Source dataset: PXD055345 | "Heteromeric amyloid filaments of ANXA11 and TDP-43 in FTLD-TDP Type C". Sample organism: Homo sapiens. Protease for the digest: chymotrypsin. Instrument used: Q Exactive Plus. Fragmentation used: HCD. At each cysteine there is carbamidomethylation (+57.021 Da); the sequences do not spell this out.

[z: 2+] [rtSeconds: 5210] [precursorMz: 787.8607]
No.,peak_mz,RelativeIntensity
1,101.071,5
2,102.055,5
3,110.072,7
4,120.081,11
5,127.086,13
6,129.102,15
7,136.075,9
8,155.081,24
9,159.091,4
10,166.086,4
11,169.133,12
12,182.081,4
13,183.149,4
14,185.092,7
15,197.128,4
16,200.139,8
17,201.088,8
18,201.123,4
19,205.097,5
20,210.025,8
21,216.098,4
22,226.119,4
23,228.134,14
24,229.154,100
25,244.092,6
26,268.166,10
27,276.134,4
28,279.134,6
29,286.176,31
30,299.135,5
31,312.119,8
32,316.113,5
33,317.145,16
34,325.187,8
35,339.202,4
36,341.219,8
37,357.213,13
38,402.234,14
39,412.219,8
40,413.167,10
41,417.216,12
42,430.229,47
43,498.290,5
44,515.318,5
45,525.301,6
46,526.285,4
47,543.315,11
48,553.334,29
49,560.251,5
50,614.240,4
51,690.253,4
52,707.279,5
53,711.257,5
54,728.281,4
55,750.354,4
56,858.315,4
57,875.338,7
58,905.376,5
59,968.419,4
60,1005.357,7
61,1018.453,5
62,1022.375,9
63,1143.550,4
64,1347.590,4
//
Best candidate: AEDPSNNFM[Oxidation]PVAGPL
Confidence: confident, 99%
Competing matches: none
Modified residues: oxidation on M9
Calculated monoisotopic mass: 1573.7083 Da
Precursor error: -0.9 ppm
Intensity explained: 45%
Taxon: Homo sapiens
Order taken from the database: A1-E2, S5-N6, F8-M9, P10-V11, P14-L15
Marked peaks:
- Imm-E, 102.055
- Imm-F, 120.081
- b2, 201.088
- internal-AGP, 226.119
- internal-VAG, 228.134
- y2, 229.154
- y3-H2O, 268.166
- y3, 286.176
- internal-PSN, 299.135
- b3, 316.113
- internal-PVAG, 325.187
- y4-H2O, 339.202
- y4, 357.213
- b4, 413.167
- y6, 553.334
- b6, 614.240
- internal-PSNNFM[Oxidation], 707.279
- b7-NH3, 711.257
- b7, 728.281
- b9-NH3, 1005.357